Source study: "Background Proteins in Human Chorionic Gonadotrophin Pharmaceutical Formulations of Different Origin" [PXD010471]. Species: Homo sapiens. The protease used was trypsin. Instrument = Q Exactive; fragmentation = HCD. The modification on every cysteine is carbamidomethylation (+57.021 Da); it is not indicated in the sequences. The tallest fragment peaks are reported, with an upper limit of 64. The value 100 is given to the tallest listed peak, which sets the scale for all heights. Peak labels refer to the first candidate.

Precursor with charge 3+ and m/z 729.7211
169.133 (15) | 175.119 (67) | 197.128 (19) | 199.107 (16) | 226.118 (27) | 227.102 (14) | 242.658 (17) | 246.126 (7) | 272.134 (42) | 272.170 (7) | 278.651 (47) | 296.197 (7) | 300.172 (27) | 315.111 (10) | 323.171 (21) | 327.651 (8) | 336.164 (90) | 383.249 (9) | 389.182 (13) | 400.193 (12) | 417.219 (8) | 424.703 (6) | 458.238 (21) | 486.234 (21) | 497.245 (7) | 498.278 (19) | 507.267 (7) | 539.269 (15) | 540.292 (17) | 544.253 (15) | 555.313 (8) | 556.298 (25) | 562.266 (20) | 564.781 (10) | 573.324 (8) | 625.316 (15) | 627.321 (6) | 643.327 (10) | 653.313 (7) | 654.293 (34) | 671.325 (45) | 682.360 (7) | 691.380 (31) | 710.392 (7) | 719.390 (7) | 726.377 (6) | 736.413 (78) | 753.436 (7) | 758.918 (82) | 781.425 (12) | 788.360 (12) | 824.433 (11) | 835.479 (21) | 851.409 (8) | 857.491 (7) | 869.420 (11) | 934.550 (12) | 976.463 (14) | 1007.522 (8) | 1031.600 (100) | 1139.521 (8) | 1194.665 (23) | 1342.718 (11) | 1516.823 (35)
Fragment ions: {"175.12": "y1 +R", "540.29": "y4 +HLD", "736.41": "y6 +PV", "835.48": "y7 +V", "934.55": "y8 +V", "1031.60": "y9 +P", "1194.67": "y10 +Y", "710.39": "y12²⁺ +PQ", "1516.82": "y13 +P", "758.92": "y13²⁺", "691.38": "y17³⁺", "400.19": "b3 +DQR", "556.30": "b4 +R", "278.65": "b4²⁺", "671.33": "b5 +D", "336.16": "b5²⁺", "497.25": "b8²⁺ +PPQ", "726.38": "b12²⁺", "824.43": "b14²⁺ +PV", "272.13": "y2-H2O", "719.39": "y6-NH3", "539.27": "b4-NH3", "653.31": "b5-H2O", "654.29": "b5-NH3", "327.65": "b5-NH3²⁺", "424.70": "b7-NH3²⁺", "976.46": "b8-NH3", "1139.52": "b9-NH3", "643.33": "a5", "169.13": "int(PV-CO)", "197.13": "int(PV)", "226.12": "int(PQ)", "296.20": "int(PVV)", "323.17": "int(PPQ)", "389.18": "int(PQY)", "486.23": "int(PPQY)", "682.36": "int(PPQYPV)"}
Proposed peptide: DQRRDPPQYPVVPVHLDR (0.99)
Calculated monoisotopic mass: 2186.1345 Da
Share of listed intensity explained: 76%
Bonds covered: 12 of 17
Species: Homo sapiens
Residues the ladder does not order: Q2-R3, P7-Q8, P13-V14, H15-D17